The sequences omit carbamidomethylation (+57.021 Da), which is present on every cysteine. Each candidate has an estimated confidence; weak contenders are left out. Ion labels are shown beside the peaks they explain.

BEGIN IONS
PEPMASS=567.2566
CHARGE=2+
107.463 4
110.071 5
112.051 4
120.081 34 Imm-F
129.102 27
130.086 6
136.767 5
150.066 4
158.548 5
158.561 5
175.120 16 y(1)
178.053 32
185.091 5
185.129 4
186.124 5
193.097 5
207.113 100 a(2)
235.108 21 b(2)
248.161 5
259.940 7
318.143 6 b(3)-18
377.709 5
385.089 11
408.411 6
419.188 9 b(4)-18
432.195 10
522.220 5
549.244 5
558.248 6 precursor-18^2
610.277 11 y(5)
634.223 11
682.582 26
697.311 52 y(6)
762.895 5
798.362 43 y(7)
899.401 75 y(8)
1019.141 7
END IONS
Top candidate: SFTTSGCFAR, secure
PTMs: only the fixed ones | Formula: C48H72N14O16S | Mass error: +1.3 ppm | Explained intensity: 63% | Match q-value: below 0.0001 | Species: Escherichia coli | Residues whose order the peaks leave open: S1-F2, G6-A9

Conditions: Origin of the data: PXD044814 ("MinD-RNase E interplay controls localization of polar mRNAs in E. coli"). Material from Escherichia coli was analysed. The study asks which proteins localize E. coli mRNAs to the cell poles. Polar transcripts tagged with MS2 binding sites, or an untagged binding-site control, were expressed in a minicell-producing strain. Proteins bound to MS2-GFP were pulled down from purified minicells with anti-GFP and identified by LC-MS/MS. Sample conditions: strain: chi1488 (minicell-producing); material: minicells (cell poles); extract: anti-GFP pull-down of MS2-GFP-bound RNA, on-bead tryptic digest. The digesting enzyme was trypsin. Instrument for these spectra: Q Exactive Plus. Charge deconvolution was applied to those fragments whose charge was readable.